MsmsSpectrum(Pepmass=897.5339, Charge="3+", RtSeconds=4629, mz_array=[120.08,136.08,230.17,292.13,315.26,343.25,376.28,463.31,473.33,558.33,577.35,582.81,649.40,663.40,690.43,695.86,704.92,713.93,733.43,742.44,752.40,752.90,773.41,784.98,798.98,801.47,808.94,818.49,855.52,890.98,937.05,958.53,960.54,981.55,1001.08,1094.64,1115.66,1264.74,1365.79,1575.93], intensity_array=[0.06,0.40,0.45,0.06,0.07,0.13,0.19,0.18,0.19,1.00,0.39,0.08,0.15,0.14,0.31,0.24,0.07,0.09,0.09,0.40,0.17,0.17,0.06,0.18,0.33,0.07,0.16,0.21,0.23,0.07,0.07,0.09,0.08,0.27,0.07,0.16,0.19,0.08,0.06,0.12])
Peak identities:
376.28  y1 +K(+229.16)
463.31  y2 +S
577.35  y3 +N
690.43  y4 +I
818.49  y5 +Q
981.55  y6 +Y
1094.64  y7 +L
1264.74  y9 +GI
1365.79  y10 +T
1575.93  y12 +PL
343.25  b1 +(+229.16)-L
1115.66  b5
558.33  b5 2+
663.40  b7 2+ +PL
713.93  b8 2+ +T
742.44  b9 2+ +G
798.98  b10 2+ +I
855.52  b11 2+ +L
937.05  b12 2+ +Y
1001.08  b13 2+ +Q
801.47  y5-NH3
704.92  b8-H2O 2+
733.43  b9-H2O 2+
315.26  a1
292.13  internal YQ
773.41  internal WNK(+229.16)D
136.08  imm Y
230.17  tag ion
Top candidate: (+229.16)-LWNK(+229.16)DPLTGILYQINSK(+229.16)
Estimated confidence: 99%
Modified residues: a TMT 6/10/11-plex tag on the N-terminus, a TMT 6/10/11-plex tag on K4 and a TMT 6/10/11-plex tag on K17
Calculated monoisotopic mass: 2689.5776 Da
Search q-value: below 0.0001
Protein match: Macrophage mannose receptor 1 (Mrc1, Q61830)
Location: 219-235
Taxon: Mus musculus

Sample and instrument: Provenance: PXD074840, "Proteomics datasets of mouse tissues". Source organism: Mus musculus. Digestion enzyme: trypsin. Fragment spectra were generated by HCD and measured on Orbitrap Exploris 240.